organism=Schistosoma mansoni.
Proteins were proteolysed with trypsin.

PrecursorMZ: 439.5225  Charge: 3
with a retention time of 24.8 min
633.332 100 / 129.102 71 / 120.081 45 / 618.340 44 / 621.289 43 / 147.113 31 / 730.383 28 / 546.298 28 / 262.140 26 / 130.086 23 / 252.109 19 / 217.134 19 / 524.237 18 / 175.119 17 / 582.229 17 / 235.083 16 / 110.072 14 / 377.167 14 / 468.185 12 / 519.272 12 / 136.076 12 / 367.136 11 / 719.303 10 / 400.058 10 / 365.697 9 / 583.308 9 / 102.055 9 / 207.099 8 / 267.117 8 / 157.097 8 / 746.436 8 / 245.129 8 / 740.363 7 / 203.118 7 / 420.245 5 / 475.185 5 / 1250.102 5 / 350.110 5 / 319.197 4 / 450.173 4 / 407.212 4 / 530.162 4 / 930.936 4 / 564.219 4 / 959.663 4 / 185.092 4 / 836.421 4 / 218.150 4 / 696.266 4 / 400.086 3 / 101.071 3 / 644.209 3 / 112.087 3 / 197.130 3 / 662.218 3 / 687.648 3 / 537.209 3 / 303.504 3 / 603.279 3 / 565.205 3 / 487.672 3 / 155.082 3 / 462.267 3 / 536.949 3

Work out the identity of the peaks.
147.113 (y1) | 262.140 (y2) | 377.167 (y3) | 524.237 (y4) | 621.289 (y5) | 252.109 (b2) | 367.136 (b3) | 468.185 (b4) | 582.229 (b5) | 696.266 (b6) | 129.102 (y1-H2O) | 130.086 (y1-NH3) | 603.279 (y5-H2O) | 235.083 (b2-NH3) | 350.110 (b3-NH3) | 450.173 (b4-H2O) | 564.219 (b5-H2O) | 565.205 (b5-NH3) | 475.185 (internal-PFDD) | 110.072 (imm(H)) | 120.081 (imm(F))

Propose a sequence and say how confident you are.
* NHDTNNPFDDK, high, 99%

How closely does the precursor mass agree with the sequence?
m/z calculated: 439.5216. Resulting error: +2.1 ppm.